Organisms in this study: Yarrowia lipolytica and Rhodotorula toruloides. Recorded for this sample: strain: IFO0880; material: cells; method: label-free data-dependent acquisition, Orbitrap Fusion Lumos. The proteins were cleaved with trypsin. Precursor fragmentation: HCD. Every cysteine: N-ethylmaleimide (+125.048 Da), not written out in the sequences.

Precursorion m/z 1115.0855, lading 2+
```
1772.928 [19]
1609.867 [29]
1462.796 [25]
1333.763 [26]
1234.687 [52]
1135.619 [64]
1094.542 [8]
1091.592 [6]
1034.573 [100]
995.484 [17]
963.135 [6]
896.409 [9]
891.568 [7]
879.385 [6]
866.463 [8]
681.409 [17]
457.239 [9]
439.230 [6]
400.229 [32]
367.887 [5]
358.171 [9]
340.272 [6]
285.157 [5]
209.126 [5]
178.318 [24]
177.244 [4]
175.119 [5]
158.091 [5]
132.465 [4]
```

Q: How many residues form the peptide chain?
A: The peptide has 22 residues.

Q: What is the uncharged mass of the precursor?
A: The expression (m/z − 1.00728) × 2 evaluates to 2228.156 Da.

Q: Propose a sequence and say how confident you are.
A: TANAVYFEVVTPAGQPLAPGAR [near certain, 99%]

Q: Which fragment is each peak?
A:
m/z 175.119: y1
m/z 400.229: y4
m/z 681.409: y7
m/z 1034.573: y11
m/z 1135.619: y12
m/z 1234.687: y13
m/z 1333.763: y14
m/z 1462.796: y15
m/z 1609.867: y16
m/z 1772.928: y17
m/z 358.171: b4
m/z 457.239: b5
m/z 896.409: b8
m/z 995.484: b9
m/z 1094.542: b10
m/z 158.091: y1-NH3
m/z 439.230: b5-H2O
m/z 879.385: b8-NH3
m/z 285.157: internal NAV

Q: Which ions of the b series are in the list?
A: b4, b5, b8, b9 and b10.

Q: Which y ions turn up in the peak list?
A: y1, y4, y7, y11, y12, y13, y14, y15, y16 and y17.